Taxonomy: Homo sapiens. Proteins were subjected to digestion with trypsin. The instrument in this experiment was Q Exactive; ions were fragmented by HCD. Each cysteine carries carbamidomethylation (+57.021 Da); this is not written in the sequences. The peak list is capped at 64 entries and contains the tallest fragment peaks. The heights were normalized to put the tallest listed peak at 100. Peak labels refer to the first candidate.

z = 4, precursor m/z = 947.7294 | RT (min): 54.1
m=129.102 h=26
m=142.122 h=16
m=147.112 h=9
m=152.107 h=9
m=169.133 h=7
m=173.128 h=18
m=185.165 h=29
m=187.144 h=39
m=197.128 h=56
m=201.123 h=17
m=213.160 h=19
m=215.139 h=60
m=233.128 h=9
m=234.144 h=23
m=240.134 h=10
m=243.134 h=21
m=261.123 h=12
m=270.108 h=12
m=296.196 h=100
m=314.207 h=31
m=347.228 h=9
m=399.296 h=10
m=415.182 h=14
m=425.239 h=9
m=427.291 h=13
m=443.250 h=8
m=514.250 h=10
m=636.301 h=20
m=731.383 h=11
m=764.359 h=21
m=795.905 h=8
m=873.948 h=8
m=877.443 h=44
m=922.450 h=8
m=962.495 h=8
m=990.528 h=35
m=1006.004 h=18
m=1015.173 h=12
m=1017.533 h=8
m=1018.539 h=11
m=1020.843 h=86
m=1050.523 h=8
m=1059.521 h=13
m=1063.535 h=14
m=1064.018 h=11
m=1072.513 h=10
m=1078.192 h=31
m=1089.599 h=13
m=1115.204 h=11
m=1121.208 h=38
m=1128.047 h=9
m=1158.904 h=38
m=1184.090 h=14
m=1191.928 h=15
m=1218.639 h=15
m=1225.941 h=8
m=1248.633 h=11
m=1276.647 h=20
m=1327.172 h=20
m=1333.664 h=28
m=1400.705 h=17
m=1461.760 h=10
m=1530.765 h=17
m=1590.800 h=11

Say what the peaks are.
- y1 +K, 147.112
- y2 +S, 234.144
- y3 +I, 347.228
- y5 +CE, 636.301
- y6 +Q, 764.359
- y7 +L, 877.443
- y8 +I, 990.528
- y9 +V, 1089.599
- y10 +E, 1218.639
- y11 +D, 1333.664
- y12 +K, 1461.760
- y12^2+, 731.383
- y13 +E, 1590.800
- y13^2+, 795.905
- y15^2+ +GV, 873.948
- y17^2+ +YT, 1006.004
- y20^2+ +LQD, 1184.090
- y22^2+ +GK, 1276.647
- y23^2+ +T, 1327.172
- y24^2+ +F, 1400.705
- y26^2+ +PY, 1530.765
- y26^3+, 1020.843
- y28^3+ +GD, 1078.192
- y29^3+ +E, 1121.208
- y30^3+ +L, 1158.904
- y31^3+ +V, 1191.928
- b2 +LT, 215.139
- b3 +V, 314.207
- b4 +L, 427.291
- y1-H2O, 129.102
- b2-H2O, 197.128
- b3-H2O, 296.196
- a2, 187.144
- a4, 399.296
- int TV-CO, 173.128
- int VL-CO, 185.165
- int TV, 201.123
- int VL, 213.160
- int PY-CO, 233.128
- int LE, 243.134
- int PY, 261.123
- int GDP, 270.108
- int LEGD, 415.182
- int TVLE, 443.250

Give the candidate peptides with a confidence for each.
LTVLEGDPYFTGKLQDYTGVEKDEVILQCEISK
Confidence: 99%
Competing matches: none found